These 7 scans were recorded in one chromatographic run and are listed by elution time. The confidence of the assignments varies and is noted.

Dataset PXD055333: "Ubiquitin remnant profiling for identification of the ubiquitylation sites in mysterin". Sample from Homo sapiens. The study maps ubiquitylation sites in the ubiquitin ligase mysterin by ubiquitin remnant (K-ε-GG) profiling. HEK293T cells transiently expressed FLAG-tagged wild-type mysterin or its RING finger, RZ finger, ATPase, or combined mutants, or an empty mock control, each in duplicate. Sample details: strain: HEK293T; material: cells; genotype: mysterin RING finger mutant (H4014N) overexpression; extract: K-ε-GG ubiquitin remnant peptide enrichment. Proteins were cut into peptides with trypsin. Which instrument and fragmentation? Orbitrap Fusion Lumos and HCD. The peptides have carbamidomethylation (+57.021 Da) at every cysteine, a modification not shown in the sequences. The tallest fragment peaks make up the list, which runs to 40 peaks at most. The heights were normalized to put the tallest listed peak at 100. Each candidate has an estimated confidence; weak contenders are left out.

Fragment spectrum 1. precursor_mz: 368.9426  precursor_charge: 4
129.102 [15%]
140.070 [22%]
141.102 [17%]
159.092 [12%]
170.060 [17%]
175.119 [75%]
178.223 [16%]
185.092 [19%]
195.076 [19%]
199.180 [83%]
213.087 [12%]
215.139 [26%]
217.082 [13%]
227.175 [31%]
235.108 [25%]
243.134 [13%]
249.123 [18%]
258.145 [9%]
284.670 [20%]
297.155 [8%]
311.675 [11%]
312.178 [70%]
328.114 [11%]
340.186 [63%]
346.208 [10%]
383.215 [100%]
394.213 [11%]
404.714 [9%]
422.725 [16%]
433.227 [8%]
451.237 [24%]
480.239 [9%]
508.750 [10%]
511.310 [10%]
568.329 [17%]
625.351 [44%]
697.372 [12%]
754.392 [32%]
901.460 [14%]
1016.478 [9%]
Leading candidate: IIETDFEK[GG]AHR
Posterior probability: 99%
Peak assignments:
* 175.119 = y1
* 312.178 = y2
* 383.215 = y3
* 625.351 = y4
* 754.392 = y5
* 901.460 = y6
* 451.237 = y6^2
* 1016.478 = y7
* 508.750 = y7^2
* 227.175 = b2
* 199.180 = a2
* 215.139 = internal IE-28
* 217.082 = internal TD
* 243.134 = internal IE

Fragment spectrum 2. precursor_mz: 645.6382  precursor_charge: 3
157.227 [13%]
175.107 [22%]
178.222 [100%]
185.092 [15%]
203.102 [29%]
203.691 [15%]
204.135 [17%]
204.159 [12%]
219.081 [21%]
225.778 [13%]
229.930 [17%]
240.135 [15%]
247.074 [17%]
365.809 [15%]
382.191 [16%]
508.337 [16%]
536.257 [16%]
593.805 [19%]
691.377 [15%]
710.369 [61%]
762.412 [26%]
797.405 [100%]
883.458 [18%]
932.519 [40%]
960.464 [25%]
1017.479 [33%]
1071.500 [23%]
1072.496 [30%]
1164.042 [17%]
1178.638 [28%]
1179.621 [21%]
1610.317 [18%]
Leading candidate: TTK[GG]SPSDSGYSYETIGK
Posterior probability: 90%
Peak assignments:
* 204.135 = y2
* 710.369 = y6
* 797.405 = y7
* 960.464 = y8
* 1017.479 = y9
* 203.102 = b2
* 185.092 = b2-18
* 175.107 = a2

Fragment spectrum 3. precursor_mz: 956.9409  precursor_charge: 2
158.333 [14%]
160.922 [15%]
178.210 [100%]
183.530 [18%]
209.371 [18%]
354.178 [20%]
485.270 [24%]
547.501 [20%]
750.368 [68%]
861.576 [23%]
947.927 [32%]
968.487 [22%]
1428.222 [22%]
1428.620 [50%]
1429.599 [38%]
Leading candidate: EK[GG]LGCQDAFPEVYDK
Posterior probability: 60%
Peak assignments:
* 750.368 = y6
* 968.487 = y8
* 1428.620 = y12
* 485.270 = b3
* 354.178 = b2-18
* 947.927 = precursor-18^2

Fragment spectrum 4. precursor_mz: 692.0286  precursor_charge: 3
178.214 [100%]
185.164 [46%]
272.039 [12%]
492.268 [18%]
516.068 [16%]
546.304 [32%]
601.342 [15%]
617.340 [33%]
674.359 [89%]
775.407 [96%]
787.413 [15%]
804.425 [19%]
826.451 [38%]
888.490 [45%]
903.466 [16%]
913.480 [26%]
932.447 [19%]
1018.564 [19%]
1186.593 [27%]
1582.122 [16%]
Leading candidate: EK[GG]SVAGQVCLITGAGSGLGR
Posterior probability: 90%
Peak assignments:
* 546.304 = y6
* 617.340 = y7
* 674.359 = y8
* 775.407 = y9
* 888.490 = y10
* 913.480 = b8
* 1186.593 = b10

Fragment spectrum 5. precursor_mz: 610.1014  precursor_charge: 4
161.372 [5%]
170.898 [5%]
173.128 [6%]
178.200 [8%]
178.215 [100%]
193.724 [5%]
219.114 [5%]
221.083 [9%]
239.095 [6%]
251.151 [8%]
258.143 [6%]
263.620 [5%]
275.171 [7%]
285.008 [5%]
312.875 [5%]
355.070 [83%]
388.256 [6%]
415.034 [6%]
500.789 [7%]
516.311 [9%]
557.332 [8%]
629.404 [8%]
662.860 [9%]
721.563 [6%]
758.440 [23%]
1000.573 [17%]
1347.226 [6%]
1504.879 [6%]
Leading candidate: IHKLPDTTSIFALK[GG]EIQLQK
Posterior probability: 90%
Peak assignments:
* 275.171 = y2
* 388.256 = y3
* 516.311 = y4
* 629.404 = y5
* 758.440 = y6
* 1000.573 = y7
* 500.789 = y7^2
* 557.332 = y8^2
* 251.151 = b2
* 662.860 = b12^2
* 258.143 = y2-17

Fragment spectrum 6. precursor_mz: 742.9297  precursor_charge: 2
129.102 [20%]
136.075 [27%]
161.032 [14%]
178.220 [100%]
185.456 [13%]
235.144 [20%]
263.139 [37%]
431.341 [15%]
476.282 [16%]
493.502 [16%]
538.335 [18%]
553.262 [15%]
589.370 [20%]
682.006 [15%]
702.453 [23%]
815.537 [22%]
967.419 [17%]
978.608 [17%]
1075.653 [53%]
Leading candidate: VYFPYLLISK[GG]K
Posterior probability: 98%
Peak assignments:
* 476.282 = y3
* 589.370 = y4
* 702.453 = y5
* 815.537 = y6
* 978.608 = y7
* 1075.653 = y8
* 538.335 = y8^2
* 263.139 = b2
* 129.102 = y1-18
* 235.144 = a2
* 136.075 = Y immonium

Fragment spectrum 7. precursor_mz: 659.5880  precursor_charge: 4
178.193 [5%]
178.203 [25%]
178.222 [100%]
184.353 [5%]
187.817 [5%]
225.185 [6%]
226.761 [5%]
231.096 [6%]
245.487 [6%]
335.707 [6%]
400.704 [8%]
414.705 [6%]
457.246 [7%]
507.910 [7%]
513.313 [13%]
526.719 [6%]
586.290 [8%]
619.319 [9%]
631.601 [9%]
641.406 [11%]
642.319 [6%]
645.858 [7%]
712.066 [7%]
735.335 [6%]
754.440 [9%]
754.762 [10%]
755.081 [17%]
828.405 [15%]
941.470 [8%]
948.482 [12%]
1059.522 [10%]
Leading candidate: LQDREWLTELFQQSK[GG]VNMQK
Posterior probability: 90%
Peak assignments:
* 619.319 = y5
* 948.482 = y7
* 642.319 = b5
* 828.405 = b6
* 414.705 = b6^2
* 941.470 = b7
* 586.290 = b9^2
* 1059.522 = y8-17